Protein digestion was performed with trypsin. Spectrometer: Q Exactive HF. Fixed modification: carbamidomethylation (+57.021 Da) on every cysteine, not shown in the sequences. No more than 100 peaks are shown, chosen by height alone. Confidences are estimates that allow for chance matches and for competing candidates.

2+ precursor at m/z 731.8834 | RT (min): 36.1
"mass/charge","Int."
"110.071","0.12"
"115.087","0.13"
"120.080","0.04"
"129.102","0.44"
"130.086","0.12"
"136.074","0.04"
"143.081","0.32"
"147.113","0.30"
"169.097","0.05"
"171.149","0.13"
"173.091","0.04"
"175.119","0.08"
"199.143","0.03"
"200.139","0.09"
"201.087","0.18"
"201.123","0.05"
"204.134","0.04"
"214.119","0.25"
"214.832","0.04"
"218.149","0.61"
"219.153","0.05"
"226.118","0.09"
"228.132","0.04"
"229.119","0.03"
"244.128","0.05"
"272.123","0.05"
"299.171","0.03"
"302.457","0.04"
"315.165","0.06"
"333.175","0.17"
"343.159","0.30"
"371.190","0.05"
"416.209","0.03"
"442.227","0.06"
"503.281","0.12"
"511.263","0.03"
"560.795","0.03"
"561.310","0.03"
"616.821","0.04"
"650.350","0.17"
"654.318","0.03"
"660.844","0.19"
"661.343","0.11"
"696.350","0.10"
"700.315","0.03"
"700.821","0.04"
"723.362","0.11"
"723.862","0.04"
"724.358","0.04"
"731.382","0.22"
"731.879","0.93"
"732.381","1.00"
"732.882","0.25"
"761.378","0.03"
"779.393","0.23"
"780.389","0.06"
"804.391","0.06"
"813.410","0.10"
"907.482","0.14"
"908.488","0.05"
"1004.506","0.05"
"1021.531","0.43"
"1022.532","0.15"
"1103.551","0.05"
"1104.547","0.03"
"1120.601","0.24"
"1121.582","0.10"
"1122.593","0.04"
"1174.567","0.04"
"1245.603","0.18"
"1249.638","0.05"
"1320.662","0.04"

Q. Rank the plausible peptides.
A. AAAEVNKEFGLDAK
Est. probability: 99%
Next best: -

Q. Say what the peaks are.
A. 732.381: precursor^2+ iso1; 731.879: precursor^2+; 218.149: y2; 129.102: y1-H2O; 1021.531: y9; 143.081: b2; 147.113: y1; 343.159: b4; 214.119: b3; 732.882: precursor^2+ iso2; 1120.601: y10; 779.393: y7; 660.844: y12^2+; 1245.603: b12; 201.087: AE internal; 333.175: y3; 650.350: y6; 1022.532: y9 iso1; 907.482: y8; 115.087: a2; 130.086: y1-NH3; 503.281: y5; 661.343: y12^2+ iso1; 723.362: precursor-NH3^2+; 696.350: y13^2+; 813.410: b8; 200.139: y2-H2O; 442.227: b5; 315.165: y3-H2O; 219.153: y2 iso1; 908.488: y8 iso1; 1249.638: y11; 272.123: AAE internal; 201.123: y2-NH3; 1103.551: y10-NH3; 1004.506: y9-NH3; 371.190: AAEV internal; 723.862: precursor-NH3^2+ iso1; 616.821: y11-NH3^2+; 1320.662: y12; 120.080: imm F; 724.358: precursor-NH3^2+ iso2; 173.091: AE-CO internal; 560.795: y10^2+; 229.119: EV internal; 761.378: y7-H2O; 1104.547: y10-NH3 iso1; 511.263: y9^2+